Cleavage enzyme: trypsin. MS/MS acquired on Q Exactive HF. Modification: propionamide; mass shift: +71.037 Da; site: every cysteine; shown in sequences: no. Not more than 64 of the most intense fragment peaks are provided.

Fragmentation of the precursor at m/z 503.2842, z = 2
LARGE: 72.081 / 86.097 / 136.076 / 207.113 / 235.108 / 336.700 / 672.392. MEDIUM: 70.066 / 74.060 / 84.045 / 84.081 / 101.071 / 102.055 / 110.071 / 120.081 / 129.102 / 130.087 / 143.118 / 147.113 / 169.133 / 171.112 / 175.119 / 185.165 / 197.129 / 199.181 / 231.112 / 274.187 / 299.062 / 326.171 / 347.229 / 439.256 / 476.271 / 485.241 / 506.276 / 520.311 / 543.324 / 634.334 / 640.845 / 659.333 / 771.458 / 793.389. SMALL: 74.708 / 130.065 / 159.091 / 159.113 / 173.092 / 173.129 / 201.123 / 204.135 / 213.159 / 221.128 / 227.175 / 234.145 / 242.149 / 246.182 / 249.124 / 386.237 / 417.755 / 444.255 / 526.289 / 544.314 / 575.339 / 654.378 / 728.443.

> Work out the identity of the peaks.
{"y1 +K": 147.113, "y2 +S": 234.145, "y3 +L": 347.229, "y4 +E": 476.271, "y5 +V": 575.339, "y6 +P": 672.392, "y6²⁺": 336.700, "y7 +V": 771.458, "y7²⁺": 386.237, "b2 +AY": 235.108, "b6": 659.333, "y1-H2O": 129.102, "y1-NH3": 130.087, "y6-H2O": 654.378, "a2": 207.113, "int(VP-CO)": 169.133, "int(LS-CO)": 173.129, "int(VP)": 197.129, "int(LS)": 201.123, "int(PVE)": 326.171, "int(PVEL)": 439.256, "int(PVELS)": 526.289, "imm(P)": 70.066, "imm(V)": 72.081, "imm(E-H2O)": 84.045, "imm(K-NH3)": 84.081, "imm(L/I)": 86.097, "imm(E)": 102.055, "imm(Y)": 136.076}

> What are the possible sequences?
AYVPVELSK (firm, 99%)

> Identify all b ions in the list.
b2 and b6.

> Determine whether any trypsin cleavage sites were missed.
Count: 0.

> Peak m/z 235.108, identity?
mz=235.108; ion=b2; description=the first 2 residues (AY), charge 1+